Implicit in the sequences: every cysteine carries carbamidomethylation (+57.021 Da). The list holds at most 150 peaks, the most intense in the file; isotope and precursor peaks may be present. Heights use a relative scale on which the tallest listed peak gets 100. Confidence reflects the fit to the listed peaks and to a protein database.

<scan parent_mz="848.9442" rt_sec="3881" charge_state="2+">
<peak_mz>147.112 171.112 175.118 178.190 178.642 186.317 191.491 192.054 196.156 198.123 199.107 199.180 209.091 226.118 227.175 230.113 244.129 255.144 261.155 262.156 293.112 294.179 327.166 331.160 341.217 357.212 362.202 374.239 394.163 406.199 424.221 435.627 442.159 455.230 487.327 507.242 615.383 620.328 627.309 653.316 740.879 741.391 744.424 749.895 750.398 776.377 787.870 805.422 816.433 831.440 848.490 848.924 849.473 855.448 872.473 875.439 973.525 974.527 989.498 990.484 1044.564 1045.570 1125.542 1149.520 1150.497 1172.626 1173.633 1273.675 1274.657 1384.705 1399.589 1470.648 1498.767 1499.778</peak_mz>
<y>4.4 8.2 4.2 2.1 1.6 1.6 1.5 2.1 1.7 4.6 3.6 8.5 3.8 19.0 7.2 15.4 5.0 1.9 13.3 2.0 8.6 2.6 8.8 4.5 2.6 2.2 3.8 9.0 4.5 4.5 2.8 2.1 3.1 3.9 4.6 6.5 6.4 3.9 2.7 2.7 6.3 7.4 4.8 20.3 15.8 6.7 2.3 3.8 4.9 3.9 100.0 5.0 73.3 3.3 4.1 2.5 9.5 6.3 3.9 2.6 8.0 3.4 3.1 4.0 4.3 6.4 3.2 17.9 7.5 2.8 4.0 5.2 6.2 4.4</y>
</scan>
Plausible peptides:
1) PTPQTQATQEGALLNK 99%
Mods: none | Mass error: -3.1 ppm | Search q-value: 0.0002 | Source protein: Protein 4.2 (EPB42, P16452) | Organism: Homo sapiens | Order taken from the database: P1-T2, P3-Q4, G11-A12
Fragment ions: y1 (147.112); a2 (171.112); int(PQ-CO) (198.123); b2 (199.107); int(LL-CO) (199.180); int(PQ) (226.118); int(LL) (227.175); int(QT) (230.113); y2-NH3 (244.129); y2 (261.155); y2+i (262.156); int(TPQ) (327.166); int(LLN) (341.217); y3-NH3 (357.212); y3 (374.239); b4 (424.221); y4 (487.327); y6 (615.383); int(PQTQAT) (627.309); b6 (653.316); y14-H2O²⁺ (740.879); y14-NH3²⁺ (741.391); y7 (744.424); y14²⁺ (749.895); y14²⁺+i (750.398); y8-NH3 (855.448); y8 (872.473); y9 (973.525); y9+i (974.527); y10 (1044.564); y10+i (1045.570); y11 (1172.626); y11+i (1173.633); y12 (1273.675); y13-NH3 (1384.705); y14 (1498.767); y14+i (1499.778)

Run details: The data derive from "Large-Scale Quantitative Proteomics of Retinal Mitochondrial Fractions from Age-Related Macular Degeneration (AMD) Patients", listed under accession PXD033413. Sample from Homo sapiens. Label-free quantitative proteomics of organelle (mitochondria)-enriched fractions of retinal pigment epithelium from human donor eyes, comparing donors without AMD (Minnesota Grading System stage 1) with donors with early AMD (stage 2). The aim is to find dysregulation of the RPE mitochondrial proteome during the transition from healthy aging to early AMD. The protease used was trypsin. What were the spectra measured on? Orbitrap Fusion Lumos.